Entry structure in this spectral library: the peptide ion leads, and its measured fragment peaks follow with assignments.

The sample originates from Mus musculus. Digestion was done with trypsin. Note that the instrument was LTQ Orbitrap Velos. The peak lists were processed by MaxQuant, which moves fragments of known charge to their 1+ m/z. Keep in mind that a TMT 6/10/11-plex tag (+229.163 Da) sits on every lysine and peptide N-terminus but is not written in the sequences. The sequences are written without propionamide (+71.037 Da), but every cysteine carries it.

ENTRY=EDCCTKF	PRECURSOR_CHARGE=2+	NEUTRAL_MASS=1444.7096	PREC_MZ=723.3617
102.66/2
103.30/1
103.78/2
107.01/2
112.67/2
146.81/2
147.06/3
162.37/1
175.16/3
176.16/4
188.16/5
206.08/2
209.87/2
230.17/49 cleaved tag
255.67/2
282.14/1
331.22/8 a_1
359.21/11 b_1
402.26/4
474.24/30 b_2
523.35/7 y_2
620.29/5 a_3
624.39/6 y_3
641.31/2
648.29/6 b_3
649.27/2
700.86/2
714.36/2 prec-H2O++
717.31/2
794.34/7 a_4
798.44/5 y_4
799.43/2
807.41/2 int(CCTK)
822.33/6 b_4
823.33/3
895.39/4 a_5
923.38/6 b_5
940.41/4
972.49/15 y_5
1087.52/5 y_6
1088.50/2
1096.52/2
1097.54/2
1122.52/4
1122.72/1
1124.49/2
1141.51/2
1142.54/3
1216.55/10
1239.38/2
1252.66/3
1270.58/3
1271.56/8
1288.60/100
1292.62/4
1298.65/7
1445.72/59 prec
$$$$
Match probability: 0.99